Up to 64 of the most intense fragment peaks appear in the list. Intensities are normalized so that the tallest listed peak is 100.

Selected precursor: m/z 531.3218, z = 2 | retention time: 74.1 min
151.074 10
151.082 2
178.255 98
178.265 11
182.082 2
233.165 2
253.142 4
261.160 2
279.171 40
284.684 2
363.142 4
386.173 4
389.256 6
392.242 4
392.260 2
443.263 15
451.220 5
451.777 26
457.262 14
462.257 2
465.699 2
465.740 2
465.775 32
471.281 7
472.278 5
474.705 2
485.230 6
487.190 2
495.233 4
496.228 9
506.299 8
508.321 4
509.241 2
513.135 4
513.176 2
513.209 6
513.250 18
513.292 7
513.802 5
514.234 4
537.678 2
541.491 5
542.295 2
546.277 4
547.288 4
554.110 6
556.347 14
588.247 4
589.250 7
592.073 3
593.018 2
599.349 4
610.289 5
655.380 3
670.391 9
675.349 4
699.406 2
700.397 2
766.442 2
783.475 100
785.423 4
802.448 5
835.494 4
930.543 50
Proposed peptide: KSLNLNIFL (good); or ADKKLNLFI (speculative)
More than one peptide fits the precursor and some of the fragments.
Calculated monoisotopic mass: 1060.6281 Da; Precursor error: +0.9 ppm; Explained intensity: 46%; Bonds covered: 5 of 8; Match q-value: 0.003; Protein match: Inverted formin-2 (INF2, Q27J81); Protein positions: 637-645; Protein's organism: Homo sapiens; Neutral mass: 1060.629 Da; Stretches of unproven order: K1-N4
Matched peaks, taking the likeliest candidate:
| m/z | ion |
|---|---|
| 261.160 | y2-H2O |
| 279.171 | y2 |
| 392.242 | b7²⁺ |
| 443.263 | b4 |
| 457.262 | b8-NH3²⁺ |
| 465.775 | b8²⁺ |
| 506.299 | y4 |
| 556.347 | b5 |
| 670.391 | b6 |
| 766.442 | b7-NH3 |
| 783.475 | b7 |
| 930.543 | b8 |

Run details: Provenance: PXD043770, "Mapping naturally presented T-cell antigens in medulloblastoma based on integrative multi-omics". Biological source: Homo sapiens. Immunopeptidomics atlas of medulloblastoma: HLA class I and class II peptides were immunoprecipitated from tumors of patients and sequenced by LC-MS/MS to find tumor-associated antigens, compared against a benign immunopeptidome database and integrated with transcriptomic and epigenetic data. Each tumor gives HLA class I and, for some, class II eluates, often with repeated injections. Experimental condition: material: brain tumor tissue; clinical group: medulloblastoma; extract: HLA class I immunoprecipitation (W6/32). The spectra come from peptides that were not subjected to protease digestion. Note that the data were acquired on Orbitrap Fusion Lumos with CID fragmentation.